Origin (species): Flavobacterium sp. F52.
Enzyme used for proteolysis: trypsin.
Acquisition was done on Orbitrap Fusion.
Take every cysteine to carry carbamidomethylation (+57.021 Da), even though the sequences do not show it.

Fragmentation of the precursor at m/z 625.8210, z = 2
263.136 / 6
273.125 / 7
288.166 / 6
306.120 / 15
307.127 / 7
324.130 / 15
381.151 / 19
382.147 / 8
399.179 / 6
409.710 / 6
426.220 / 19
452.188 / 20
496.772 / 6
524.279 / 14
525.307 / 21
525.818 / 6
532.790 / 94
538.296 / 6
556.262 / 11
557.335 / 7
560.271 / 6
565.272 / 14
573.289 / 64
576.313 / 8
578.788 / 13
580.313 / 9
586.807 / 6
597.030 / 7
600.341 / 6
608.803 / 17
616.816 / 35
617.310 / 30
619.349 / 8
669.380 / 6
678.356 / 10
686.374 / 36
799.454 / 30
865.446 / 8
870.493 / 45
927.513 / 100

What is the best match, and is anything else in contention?
GEHGALLFHNR
Reliability: 99%
Runners-up: none

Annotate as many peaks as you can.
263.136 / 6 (unknown)
273.125 / 7 (unknown)
288.166 / 6 (unknown)
306.120 / 15 (b3-H2O)
307.127 / 7 (unknown)
324.130 / 15 (b3)
381.151 / 19 (b4)
382.147 / 8 (unknown)
399.179 / 6 (internal FHN)
409.710 / 6 (unknown)
426.220 / 19 (y3)
452.188 / 20 (b5)
496.772 / 6 (unknown)
524.279 / 14 (y9-NH3²⁺)
525.307 / 21 (unknown)
525.818 / 6 (unknown)
532.790 / 94 (y9²⁺)
538.296 / 6 (unknown)
556.262 / 11 (y4-NH3)
557.335 / 7 (unknown)
560.271 / 6 (unknown)
565.272 / 14 (b6)
573.289 / 64 (y4)
576.313 / 8 (unknown)
578.788 / 13 (unknown)
580.313 / 9 (unknown)
586.807 / 6 (unknown)
597.030 / 7 (unknown)
600.341 / 6 (unknown)
608.803 / 17 (unknown)
616.816 / 35 (p-H2O²⁺)
617.310 / 30 (p-NH3²⁺)
619.349 / 8 (unknown)
669.380 / 6 (unknown)
678.356 / 10 (b7)
686.374 / 36 (y5)
799.454 / 30 (y6)
865.446 / 8 (unknown)
870.493 / 45 (y7)
927.513 / 100 (y8)

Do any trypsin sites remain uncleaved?
None were missed.

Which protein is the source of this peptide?
Ribokinase-like domain-containing protein (NU08_0731, A0A444W232, Flavobacterium anhuiense), residues 207 to 217 (not unique: other genes encoding it, 1).

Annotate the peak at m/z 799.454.
m/z 799.454 is identified as y6, representing the last 6 residues (LLFHNR), charge 1+.